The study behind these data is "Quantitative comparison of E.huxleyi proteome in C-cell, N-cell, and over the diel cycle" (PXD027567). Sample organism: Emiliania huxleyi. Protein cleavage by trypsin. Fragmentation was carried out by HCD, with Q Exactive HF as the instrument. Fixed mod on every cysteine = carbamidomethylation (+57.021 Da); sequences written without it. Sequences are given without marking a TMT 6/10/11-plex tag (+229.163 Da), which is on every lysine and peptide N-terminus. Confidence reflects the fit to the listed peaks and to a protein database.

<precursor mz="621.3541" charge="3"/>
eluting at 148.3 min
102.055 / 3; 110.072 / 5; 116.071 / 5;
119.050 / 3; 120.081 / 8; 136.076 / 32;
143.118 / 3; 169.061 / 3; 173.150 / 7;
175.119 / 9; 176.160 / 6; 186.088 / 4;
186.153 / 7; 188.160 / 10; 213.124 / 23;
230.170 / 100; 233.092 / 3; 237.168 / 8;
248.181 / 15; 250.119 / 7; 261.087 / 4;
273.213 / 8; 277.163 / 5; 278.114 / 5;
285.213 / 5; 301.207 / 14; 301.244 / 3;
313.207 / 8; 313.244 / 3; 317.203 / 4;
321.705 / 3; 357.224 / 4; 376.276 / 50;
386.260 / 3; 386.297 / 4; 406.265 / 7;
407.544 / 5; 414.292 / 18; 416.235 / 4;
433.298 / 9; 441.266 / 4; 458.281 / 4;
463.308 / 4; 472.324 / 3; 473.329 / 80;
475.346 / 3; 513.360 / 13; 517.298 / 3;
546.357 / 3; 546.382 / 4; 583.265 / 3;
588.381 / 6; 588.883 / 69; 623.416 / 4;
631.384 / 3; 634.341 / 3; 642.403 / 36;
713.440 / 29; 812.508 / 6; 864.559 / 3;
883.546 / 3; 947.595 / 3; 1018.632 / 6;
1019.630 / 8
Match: AIVEAVANYNDPK
P(correct): 99%
Molecular formula: C78[13C]8H138N18[15N]2O25
Bonds covered: 9 of 12
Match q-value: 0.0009
Protein match: pyridoxal 5'-phosphate synthase (glutamine hydrolyzing) (EMIHUDRAFT_426056, R1BXE3)
Measured neutral mass: 1861.040 Da
Stretches of unproven order: N8-D11
Ion assignments:
  376.276 y1
  473.329 y2
  237.168 y2++
  301.207 b1
  414.292 b2
  513.360 b3
  642.403 b4
  713.440 b5
  812.508 b6
  883.546 b7
  273.213 a1
  386.297 a2
  186.088 internal AN
  250.119 internal NY-CO
  278.114 internal NY
  102.055 imm(E)
  136.076 imm(Y)
  230.170 tag ion